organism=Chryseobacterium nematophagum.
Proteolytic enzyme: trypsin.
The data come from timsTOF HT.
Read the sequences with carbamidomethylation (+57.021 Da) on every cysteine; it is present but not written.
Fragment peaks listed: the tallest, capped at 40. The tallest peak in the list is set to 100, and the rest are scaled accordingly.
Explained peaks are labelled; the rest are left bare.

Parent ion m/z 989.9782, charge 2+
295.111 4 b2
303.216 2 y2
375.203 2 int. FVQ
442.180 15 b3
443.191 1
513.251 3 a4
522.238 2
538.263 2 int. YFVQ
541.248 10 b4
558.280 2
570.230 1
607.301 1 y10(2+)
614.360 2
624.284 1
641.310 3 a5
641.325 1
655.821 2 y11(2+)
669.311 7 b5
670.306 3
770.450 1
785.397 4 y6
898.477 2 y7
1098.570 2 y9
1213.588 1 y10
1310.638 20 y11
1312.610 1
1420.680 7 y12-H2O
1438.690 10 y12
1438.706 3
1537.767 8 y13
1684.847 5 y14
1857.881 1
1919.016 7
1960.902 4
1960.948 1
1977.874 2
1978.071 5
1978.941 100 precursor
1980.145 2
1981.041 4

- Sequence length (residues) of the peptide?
  It contains 16 residues.

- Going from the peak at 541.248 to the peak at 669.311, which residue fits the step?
  Delta = 128.063; match: glutamine (Q) (residue mass 128.059).

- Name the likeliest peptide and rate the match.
  1) MYFVQPDAEIGFYDKR, 0.99

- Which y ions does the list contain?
  y2, y6, y7, y9, y10, y11, y12, y13 and y14.

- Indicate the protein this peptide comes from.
  Nitrilase family protein (D1632_01385, A0A3M7LEY3), residues 89 to 104.